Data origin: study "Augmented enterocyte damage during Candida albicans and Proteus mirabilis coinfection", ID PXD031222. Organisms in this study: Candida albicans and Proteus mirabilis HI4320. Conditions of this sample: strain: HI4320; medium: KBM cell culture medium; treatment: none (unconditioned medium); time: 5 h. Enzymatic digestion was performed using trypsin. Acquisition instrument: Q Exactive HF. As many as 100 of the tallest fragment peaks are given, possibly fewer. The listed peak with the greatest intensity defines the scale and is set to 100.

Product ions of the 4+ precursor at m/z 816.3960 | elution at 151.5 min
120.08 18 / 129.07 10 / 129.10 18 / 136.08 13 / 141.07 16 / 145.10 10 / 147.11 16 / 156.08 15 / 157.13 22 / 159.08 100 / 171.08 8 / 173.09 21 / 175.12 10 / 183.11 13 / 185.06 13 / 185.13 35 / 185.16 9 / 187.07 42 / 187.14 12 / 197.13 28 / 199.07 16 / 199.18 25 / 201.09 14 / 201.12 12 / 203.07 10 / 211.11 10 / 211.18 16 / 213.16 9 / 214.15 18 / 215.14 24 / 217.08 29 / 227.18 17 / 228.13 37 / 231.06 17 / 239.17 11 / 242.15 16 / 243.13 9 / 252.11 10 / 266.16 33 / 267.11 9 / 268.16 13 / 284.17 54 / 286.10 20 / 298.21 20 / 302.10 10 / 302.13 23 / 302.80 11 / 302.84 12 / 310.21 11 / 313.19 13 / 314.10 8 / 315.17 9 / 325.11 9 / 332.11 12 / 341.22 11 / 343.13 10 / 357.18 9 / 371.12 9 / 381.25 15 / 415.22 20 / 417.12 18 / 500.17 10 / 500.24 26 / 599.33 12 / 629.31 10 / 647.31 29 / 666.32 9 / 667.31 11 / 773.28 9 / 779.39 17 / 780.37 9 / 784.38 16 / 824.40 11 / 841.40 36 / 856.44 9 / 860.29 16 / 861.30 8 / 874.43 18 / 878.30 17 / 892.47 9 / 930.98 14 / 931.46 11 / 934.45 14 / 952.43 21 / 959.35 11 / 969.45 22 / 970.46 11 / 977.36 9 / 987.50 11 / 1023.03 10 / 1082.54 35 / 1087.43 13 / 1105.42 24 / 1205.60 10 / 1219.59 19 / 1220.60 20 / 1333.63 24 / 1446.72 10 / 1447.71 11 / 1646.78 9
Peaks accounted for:
imm(F)	120.08
y_1-H2O	129.10
int TA-CO	145.10
y_1	147.11
int IA-CO	157.13
a_2	159.08
int TA	173.09
int IA	185.13
b_2	187.07
int LT-CO	187.14
int LT-H2O	197.13
int DT-H2O	199.07
int LL-CO	199.18
int AE	201.09
int N(+0.98)D-CO	203.07
int QI-CO	214.15
int LT	215.14
int DT	217.08
int LL	227.18
int VQ	228.13
int N(+0.98)D	231.06
int QI	242.15
int EI	243.13
int NH	252.11
y_2-H2O	266.16
y_2	284.17
int IAL	298.21
b_3	302.10
int TAE	302.13
int QIA	313.19
int N(+0.98)DT-H2O	314.10
int N(+0.98)DT	332.11
int VQI	341.22
int EVQ	357.18
int LTAE	415.22
b_4	417.12
b_5-H2O	500.17
y_4	500.24
y_5-H2O	629.31
y_5	647.31
y_11^2	667.31
y_13-H2O^2	779.39
y_6	784.38
y_7	841.40
b_9-H2O	860.29
y_15^2	874.43
b_9	878.30
y_16^2	930.98
y_8-NH3	952.43
b_10-H2O	959.35
y_8	969.45
b_10	977.36
y_17^2	987.50
y_18^2	1023.03
y_9	1082.54
b_11-H2O	1087.43
b_11	1105.42
y_10	1219.59
y_11	1333.63
y_12	1446.72
y_12 iso1	1447.71
y_14	1646.78
Best hit: DAN(+0.98)DTGSSEVQIALLTAEINHLQGHFSEHK - confident
PTMs: deamidation on N3
Elemental formula: C139H216N40O51
Theoretical neutral mass: 3261.5538 Da
Bonds covered: 22 of 29
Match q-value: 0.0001
Species: Proteus mirabilis
Precursor neutral mass: 3261.555 Da